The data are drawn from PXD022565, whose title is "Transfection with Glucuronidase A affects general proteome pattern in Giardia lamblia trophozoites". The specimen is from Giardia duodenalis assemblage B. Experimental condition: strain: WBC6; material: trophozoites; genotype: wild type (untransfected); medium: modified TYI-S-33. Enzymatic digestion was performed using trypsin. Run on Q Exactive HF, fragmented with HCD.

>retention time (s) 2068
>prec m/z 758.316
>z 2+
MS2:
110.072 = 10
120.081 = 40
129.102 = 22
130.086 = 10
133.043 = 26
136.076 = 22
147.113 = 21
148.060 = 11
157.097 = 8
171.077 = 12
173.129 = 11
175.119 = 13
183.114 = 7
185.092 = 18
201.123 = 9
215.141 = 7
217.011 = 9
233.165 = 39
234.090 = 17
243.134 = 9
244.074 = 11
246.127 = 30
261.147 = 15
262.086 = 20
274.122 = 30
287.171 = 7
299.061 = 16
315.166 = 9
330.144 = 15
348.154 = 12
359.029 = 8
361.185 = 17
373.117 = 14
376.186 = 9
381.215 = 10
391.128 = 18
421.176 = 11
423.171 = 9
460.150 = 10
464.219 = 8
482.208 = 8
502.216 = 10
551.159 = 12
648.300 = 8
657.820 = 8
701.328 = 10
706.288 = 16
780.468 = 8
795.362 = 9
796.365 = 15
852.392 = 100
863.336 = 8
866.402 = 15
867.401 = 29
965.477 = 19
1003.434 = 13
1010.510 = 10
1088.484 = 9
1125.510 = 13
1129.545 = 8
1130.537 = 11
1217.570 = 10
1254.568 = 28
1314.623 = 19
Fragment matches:
y1 +K	147.113
y4 +MAD	464.219
y8	852.392
y9 +L	965.477
y10 +C(cam)	1125.510
b2 +C(cam)T	262.086
b3 +E	391.128
b4 +C(cam)	551.159
y1-H2O	129.102
y1-NH3	130.086
y3-H2O	315.166
b2-H2O	244.074
b3-H2O	373.117
a1	133.043
a2	234.090
int(GSFM)	423.171
F immonium	120.081
Sequence: C(cam)TEC(cam)LPGSFMADK
Conf.: 0.99
Modifications: carbamidomethylation on C1 and carbamidomethylation on C4
Elemental formula: C62H98N16O22S3
Theoretical neutral mass: 1514.6204 Da
Share of listed intensity explained: 37%
Bonds covered: 6 of 12
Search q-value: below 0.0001
Probable second peptide in the scan: VTPSYVAFTADGER (2+), giving y1 175.119, b2 201.123, y3 361.185, y6 648.300, y7 795.362, y8 866.402